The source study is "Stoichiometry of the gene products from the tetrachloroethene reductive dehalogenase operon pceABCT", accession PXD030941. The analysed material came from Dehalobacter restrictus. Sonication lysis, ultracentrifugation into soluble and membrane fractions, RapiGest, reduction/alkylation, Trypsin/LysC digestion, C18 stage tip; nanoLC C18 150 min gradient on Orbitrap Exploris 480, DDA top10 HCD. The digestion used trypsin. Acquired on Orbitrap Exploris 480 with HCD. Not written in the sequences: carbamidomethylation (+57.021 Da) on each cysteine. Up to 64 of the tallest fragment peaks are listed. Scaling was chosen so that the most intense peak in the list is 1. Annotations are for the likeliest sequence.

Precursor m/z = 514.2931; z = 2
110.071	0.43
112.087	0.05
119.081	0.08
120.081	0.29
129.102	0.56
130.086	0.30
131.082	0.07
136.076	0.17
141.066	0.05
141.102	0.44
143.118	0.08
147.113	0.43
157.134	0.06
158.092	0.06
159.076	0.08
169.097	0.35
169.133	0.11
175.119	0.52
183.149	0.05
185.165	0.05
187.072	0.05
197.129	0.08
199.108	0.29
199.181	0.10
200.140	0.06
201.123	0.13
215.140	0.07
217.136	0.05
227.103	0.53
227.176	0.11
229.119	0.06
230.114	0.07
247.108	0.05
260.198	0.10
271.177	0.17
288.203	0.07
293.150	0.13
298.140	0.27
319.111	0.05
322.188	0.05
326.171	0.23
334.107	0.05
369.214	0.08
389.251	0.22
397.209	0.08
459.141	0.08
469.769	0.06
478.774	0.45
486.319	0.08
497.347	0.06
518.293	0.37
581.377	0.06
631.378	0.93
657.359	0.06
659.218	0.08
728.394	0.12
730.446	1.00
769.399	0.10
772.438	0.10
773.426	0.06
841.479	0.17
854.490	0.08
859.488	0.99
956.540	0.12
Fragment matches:
y1 +R: 175.119
y2 +I: 288.203
y3 +T: 389.251
y4 +E: 518.293
y5 +L: 631.378
y6 +V: 730.446
y7 +E: 859.488
y8 +P: 956.540
y8²⁺: 478.774
b2 +AP: 169.097
b3 +E: 298.140
b4 +V: 397.209
y1-NH3: 158.092
y2-NH3: 271.177
y7-H2O: 841.479
y8-H2O²⁺: 469.769
a2: 141.102
a4: 369.214
TI-H2O internal: 197.129
PE-CO internal: 199.108
EV-CO internal: 201.123
TI internal: 215.140
PE internal: 227.103
EV internal: 229.119
PEV internal: 326.171
Imm-R-NH3: 112.087
Putative IDs:
1. APEVLETIR: confident, 99%
Share of listed intensity explained: 63%; Bonds covered: 8 of 8; Taxon: Dehalobacter restrictus; Measured neutral mass: 1026.572 Da; Residues the ladder does not order: none